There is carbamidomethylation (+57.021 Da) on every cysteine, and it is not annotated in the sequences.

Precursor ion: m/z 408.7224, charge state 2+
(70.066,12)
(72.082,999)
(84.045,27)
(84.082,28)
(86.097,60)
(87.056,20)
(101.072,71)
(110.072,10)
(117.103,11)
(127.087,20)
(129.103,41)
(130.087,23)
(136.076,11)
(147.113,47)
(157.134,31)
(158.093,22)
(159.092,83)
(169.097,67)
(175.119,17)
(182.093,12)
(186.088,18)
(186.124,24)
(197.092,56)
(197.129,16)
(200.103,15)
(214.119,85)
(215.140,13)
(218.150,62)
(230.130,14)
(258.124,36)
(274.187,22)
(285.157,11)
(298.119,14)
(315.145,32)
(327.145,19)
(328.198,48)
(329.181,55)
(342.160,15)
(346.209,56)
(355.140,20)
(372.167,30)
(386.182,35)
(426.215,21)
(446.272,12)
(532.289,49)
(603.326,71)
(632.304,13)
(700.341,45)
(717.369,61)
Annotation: 72.082 = imm(V) | 214.119 = b2 | 159.092 = imm(W) | 603.326 = y5 | 101.072 = imm(Q) | 218.150 = y2 | 717.369 = y6 | 197.092 = b2-NH3 | 346.209 = y3 | 329.181 = y3-NH3 | 532.289 = y4 | 328.198 = y3-H2O | 147.113 = y1 | 700.341 = y6-NH3 | 129.103 = y1-H2O | 258.124 = internal-AW | 386.182 = internal-AWQ | 315.145 = internal-WQ | 372.167 = internal-NAW | 84.082 = imm(K-NH3) | 84.045 = imm(Q-NH3) | 186.124 = a2 | 130.087 = y1-NH3 | 158.093 = internal-NA-CO | 87.056 = imm(N) | 186.088 = internal-NA | 200.103 = internal-QA | 230.130 = internal-AW-CO | 285.157 = b3
Possible sequences:
1. VNAWQAK	near certain, 99%
Modified residues: none | Matched intensity: 84% | Species: Mus musculus | Observed mass: 815.430 Da | Order not shown by the fragments: none

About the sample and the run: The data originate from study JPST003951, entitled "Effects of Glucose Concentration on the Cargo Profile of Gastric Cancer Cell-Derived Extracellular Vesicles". The sample is from Mus musculus. Conditions of this sample: strain: GAN-KP gastric cancer cells; material: extracellular vesicles from conditioned medium. Digestion enzyme: trypsin. Instrument = Q Exactive.